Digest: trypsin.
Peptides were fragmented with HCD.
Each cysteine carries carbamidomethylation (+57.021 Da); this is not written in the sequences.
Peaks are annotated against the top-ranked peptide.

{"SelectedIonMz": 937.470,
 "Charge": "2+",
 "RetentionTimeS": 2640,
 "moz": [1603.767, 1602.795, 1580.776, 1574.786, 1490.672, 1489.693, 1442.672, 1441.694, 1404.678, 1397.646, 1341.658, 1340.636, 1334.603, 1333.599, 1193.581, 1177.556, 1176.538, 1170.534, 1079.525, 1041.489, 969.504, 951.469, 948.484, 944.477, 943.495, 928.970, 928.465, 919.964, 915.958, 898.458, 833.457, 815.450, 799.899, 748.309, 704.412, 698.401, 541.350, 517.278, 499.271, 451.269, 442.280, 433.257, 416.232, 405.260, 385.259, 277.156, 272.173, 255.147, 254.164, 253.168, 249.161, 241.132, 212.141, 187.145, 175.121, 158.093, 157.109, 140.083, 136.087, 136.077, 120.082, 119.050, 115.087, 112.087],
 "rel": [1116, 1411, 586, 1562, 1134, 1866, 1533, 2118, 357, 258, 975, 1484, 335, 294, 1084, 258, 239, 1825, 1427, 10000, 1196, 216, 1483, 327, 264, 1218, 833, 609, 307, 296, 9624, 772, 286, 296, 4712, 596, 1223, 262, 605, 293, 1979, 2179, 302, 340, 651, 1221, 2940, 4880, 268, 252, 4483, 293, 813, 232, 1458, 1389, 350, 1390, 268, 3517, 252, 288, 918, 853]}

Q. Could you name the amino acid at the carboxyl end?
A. The residue is arginine (R).

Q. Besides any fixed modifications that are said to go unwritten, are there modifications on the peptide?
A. Modified: yes (acetylation on the N-terminus).

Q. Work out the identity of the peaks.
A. 175.121 is y(1) +R; 272.173 is y(2) +P; 385.259 is y(3) +L; 442.280 is y(4) +G; 541.350 is y(5) +V; 704.412 is y(6) +Y; 833.457 is y(7) +E; 948.484 is y(8) +D; 1079.525 is y(9) +M; 1193.581 is y(10) +N; 1340.636 is y(11) +F; 1441.694 is y(12) +T; 433.257 is b(3) +[Acetyl]-YVK; 1041.489 is b(8); 1170.534 is b(9) +E; 1333.599 is b(10) +Y; 1489.693 is b(12) +VG; 1602.795 is b(13) +L; 157.109 is y(1)-H2O; 158.093 is y(1)-NH3; 254.164 is y(2)-H2O; 255.147 is y(2)-NH3; 815.450 is y(7)-H2O; 1176.538 is y(10)-NH3; 517.278 is b(4)-NH3; 277.156 is a(2); 405.260 is a(3); 928.465 is parent-H2O²⁺; 928.970 is parent-NH3²⁺; 112.087 is imm. R-NH3; 120.082 is imm. F; 136.077 is imm. Y; 1334.603 is b(10) 13C

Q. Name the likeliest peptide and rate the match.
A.
1. [Acetyl]-YVKTFNMDEYVGLPR, probability 0.99

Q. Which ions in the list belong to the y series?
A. y1, y2, y3, y4, y5, y6, y7, y8, y9, y10, y11 and y12.

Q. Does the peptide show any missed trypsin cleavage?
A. Missed cleavage count: 1; located after K3.

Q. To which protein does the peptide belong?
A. Glucosamine-6-phosphate deaminase 1 (GNPDA1, P46926), residues 65 to 79; it is shared, with other genes numbering 1.

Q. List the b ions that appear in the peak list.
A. b3, b8, b9, b10, b12 and b13.